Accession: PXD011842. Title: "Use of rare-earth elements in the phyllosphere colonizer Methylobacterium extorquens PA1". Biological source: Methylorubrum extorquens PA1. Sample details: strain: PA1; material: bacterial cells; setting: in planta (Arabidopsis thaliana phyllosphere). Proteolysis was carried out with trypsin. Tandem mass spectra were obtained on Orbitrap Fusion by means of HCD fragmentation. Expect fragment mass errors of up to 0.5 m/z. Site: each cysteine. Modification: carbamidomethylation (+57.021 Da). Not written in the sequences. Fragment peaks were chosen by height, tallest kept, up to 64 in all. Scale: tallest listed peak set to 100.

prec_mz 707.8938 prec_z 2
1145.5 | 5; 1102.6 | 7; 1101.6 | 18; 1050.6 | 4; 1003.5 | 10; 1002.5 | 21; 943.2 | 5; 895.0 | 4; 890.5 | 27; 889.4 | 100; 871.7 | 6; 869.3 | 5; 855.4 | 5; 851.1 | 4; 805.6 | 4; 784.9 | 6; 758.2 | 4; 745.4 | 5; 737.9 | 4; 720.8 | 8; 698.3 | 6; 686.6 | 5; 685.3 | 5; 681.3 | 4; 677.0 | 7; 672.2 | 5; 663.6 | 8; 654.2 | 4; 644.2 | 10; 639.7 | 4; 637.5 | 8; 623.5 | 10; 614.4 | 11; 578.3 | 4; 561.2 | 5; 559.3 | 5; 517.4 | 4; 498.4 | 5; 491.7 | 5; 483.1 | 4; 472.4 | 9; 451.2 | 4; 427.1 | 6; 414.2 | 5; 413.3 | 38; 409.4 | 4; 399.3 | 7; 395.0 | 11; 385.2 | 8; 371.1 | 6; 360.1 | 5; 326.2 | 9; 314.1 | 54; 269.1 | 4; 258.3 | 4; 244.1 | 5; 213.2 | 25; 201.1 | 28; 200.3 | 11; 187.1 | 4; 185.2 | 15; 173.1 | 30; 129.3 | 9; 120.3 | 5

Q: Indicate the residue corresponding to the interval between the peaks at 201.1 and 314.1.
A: Spacing 113.0 -> leucine or isoleucine (L/I), residue mass 113.1.

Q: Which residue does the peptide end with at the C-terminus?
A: Residue: lysine (K).

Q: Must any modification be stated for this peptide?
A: No, none to report.

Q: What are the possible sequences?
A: TVIVIPETQSAEK
Assignment confidence: confident, 99%

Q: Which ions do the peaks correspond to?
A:
889.4 → y8
314.1 → b3
413.3 → b4
173.1 → a2
201.1 → b2
890.5 → y8 13C
1002.5 → y9
1101.6 → y10
1003.5 → y9 13C
623.5 → b6
385.2 → a4
1102.6 → y10 13C
414.2 → b4 13C
498.4 → a5
1050.6 → b10-18

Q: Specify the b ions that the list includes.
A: b2, b3, b4 and b6.

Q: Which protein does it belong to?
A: Cysteine synthase A (KEC54_08120, A0AAX3WJ01), residues 94 to 106 (shared; other genes: 1).